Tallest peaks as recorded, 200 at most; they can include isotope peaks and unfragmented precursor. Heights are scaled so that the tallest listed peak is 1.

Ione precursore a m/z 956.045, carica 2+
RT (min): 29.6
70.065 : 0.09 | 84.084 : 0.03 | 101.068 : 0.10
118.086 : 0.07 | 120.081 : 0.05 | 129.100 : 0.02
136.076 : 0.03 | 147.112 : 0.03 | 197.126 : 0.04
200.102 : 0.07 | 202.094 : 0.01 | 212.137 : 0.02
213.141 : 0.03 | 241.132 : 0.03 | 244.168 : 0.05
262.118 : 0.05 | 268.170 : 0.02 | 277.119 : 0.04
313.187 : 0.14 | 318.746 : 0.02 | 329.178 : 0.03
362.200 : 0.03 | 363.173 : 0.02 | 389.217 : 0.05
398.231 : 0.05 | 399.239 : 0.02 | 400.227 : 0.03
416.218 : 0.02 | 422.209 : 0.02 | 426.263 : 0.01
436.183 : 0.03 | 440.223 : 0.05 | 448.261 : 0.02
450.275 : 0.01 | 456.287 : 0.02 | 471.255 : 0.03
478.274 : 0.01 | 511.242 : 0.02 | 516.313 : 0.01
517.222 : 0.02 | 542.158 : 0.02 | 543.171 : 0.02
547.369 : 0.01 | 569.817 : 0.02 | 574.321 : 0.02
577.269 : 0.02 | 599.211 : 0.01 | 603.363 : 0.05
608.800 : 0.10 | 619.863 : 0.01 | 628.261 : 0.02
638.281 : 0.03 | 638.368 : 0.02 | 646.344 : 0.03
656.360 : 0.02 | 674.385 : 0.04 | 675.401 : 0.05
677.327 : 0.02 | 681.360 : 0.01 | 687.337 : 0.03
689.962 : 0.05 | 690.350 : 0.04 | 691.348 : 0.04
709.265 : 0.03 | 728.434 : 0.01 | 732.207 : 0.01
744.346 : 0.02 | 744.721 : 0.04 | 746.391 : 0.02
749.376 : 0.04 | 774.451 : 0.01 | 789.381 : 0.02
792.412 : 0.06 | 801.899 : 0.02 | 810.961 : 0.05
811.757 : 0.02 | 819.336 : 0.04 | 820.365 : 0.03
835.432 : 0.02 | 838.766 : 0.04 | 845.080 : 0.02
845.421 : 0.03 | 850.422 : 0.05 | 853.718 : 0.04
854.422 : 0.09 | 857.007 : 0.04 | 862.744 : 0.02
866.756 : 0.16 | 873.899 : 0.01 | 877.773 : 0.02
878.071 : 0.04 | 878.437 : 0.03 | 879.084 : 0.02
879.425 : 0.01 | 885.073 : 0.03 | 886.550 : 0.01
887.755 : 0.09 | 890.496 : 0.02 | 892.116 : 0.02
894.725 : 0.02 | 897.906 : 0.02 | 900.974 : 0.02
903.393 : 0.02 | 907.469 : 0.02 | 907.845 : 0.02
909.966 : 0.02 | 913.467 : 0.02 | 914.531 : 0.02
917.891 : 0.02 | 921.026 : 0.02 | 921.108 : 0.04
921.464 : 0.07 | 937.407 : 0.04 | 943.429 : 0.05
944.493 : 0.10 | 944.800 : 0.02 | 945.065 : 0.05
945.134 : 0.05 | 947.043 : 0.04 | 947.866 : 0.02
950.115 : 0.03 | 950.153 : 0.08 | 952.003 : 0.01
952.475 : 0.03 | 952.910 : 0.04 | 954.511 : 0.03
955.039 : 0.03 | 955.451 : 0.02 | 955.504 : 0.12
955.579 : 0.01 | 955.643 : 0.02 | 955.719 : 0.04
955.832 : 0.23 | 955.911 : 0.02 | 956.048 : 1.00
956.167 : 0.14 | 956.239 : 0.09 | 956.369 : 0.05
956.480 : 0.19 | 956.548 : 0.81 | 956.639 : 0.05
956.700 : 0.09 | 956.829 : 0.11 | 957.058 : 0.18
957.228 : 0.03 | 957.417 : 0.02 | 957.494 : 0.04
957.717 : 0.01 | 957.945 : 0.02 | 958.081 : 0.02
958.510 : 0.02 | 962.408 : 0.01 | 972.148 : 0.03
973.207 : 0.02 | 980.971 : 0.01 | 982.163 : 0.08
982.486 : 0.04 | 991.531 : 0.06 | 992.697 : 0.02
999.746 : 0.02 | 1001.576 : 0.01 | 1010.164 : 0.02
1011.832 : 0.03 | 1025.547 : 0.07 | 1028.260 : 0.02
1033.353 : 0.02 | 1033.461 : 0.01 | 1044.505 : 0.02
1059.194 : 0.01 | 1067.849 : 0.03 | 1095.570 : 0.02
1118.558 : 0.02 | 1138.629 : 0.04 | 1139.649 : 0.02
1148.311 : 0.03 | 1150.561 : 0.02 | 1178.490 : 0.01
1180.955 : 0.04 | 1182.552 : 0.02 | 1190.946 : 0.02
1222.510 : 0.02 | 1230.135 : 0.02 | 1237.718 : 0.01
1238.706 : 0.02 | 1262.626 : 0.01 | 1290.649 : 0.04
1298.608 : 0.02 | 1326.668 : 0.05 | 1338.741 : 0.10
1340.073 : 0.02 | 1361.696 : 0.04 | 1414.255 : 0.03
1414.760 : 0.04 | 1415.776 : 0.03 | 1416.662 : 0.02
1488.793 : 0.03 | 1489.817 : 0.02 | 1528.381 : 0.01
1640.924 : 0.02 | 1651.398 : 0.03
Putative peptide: AQLFLTVHDAVLFALPR
Match confidence: good, 90%
Monoisotopic mass: 1910.0778 Da
Matched intensity: 20%
From protein: Solute carrier family 26 member 8 (SLC26A8, F7CWT6)
Order not fixed by the main ion series: A1-Q2, F4-L5, A10-L12, A14-R17
Interpreted peaks: 456.287 = y4 | 603.363 = y5 | 886.550 = y8 | 1001.576 = y9 | 1138.629 = y10 | 569.817 = y10(2+) | 1237.718 = y11 | 1338.741 = y12 | 200.102 = b2 | 313.187 = b3 | 674.385 = b6 | 1025.547 = b9 | 646.344 = b12-NH3(2+) | 947.043 = p-H2O(2+) | 956.048 = p(2+) | 70.065 = imm(P) | 120.081 = imm(F)
Probable co-eluting peptide: AEKSEEYAEQLHVQLADKDLYVAEALSTLESWR, charge 4, m/z 956.23; its peaks: 329.178 = b3 | 577.269 = y4 | 690.350 = y5 | 878.437 = y7 | 1262.626 = y11 | 1361.696 = y12

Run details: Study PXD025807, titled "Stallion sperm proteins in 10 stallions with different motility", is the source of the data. The sample comes from Equus caballus. Sample conditions: material: spermatozoa; method: reversed-phase UHPLC, positive ESI, Q-TOF, auto MS/MS, label-free. The proteins had been digested by trypsin. The method of fragmentation was CID.